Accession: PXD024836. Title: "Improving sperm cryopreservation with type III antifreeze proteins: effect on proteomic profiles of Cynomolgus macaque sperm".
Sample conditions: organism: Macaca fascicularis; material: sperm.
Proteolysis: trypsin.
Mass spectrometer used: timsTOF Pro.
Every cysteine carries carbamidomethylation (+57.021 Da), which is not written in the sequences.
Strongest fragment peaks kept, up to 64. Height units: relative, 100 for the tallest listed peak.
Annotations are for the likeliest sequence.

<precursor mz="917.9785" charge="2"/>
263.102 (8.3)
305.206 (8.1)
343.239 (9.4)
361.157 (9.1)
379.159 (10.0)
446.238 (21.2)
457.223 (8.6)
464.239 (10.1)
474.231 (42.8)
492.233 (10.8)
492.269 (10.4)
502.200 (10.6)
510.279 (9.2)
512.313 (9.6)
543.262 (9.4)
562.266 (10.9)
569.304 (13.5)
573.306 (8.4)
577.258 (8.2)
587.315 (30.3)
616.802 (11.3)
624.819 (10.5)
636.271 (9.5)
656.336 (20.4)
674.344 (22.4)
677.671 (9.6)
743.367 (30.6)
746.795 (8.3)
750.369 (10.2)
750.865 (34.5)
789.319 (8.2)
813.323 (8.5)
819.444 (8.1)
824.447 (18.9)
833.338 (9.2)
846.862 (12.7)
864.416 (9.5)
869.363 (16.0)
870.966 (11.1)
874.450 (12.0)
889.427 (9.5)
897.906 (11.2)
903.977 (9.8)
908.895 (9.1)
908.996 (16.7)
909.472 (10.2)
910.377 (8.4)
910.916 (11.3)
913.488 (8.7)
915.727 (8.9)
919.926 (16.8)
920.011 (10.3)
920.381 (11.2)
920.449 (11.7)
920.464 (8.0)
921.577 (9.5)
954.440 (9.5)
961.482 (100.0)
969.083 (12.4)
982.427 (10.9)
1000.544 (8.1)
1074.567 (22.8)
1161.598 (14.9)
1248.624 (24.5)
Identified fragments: 361.157 b4; 446.238 a5; 474.231 b5; 569.304 b6-H2O; 587.315 b6; 624.819 y12^2; 656.336 b7-H2O; 674.344 b7; 743.367 b8-H2O; 874.450 b9; 909.472 prec-NH3^2; 913.488 b10-H2O; 961.482 y9; 1074.567 y10; 1161.598 y11; 1248.624 y12
Proposed peptide: GMTALLSSLGAQCVIASR - strong
Modifications: only the fixed ones; Chemical formula: C76H135N23O25S2; Bond coverage: 6 of 17; Stretches of unproven order: G1-A4, G10-R18